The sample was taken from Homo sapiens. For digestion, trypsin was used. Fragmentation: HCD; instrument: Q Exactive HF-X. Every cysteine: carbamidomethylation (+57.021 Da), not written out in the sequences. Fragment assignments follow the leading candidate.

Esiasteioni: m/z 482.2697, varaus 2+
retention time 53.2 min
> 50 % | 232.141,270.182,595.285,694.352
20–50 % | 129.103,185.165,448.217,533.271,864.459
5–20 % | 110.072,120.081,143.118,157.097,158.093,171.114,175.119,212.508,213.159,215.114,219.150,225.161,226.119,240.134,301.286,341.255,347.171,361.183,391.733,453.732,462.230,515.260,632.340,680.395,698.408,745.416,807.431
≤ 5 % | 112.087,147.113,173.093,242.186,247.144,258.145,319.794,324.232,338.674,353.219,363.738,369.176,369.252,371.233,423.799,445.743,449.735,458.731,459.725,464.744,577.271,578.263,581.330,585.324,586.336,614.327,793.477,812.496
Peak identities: {"175.119": "y1", "232.141": "y2", "347.171": "y3", "448.217": "y4", "595.285": "y5", "694.352": "y6", "807.431": "y7", "864.459": "y8", "157.097": "b2", "270.182": "b3", "369.252": "b4", "158.093": "y1-NH3", "215.114": "y2-NH3", "577.271": "y5-H2O", "578.263": "y5-NH3", "338.674": "y6-H2O++", "129.103": "a2", "242.186": "a3", "341.255": "a4", "143.118": "internal GL-CO", "171.114": "internal GL", "185.165": "internal LV-CO", "213.159": "internal LV", "219.150": "internal VF-CO", "247.144": "internal VF", "112.087": "imm(R-NH3)", "120.081": "imm(F)"}
Rank 1: VGLVFTDGR
Certainty: 0.99
Other possibilities: -
Formula: C43H70N12O13
Calculated mass: 962.5185 Da
Error: +6.5 ppm
Bond coverage: 8 of 8
Neutral mass: 962.525 Da
Residues whose order the peaks leave open: none
Apparently also in the isolation window: EKEVVLLVATEGR, charge 3, m/z 481.61; its peaks: b2 258.145, y3 361.183, y4 462.230, y5 533.271, b5 585.324, y6 632.340, b6 698.408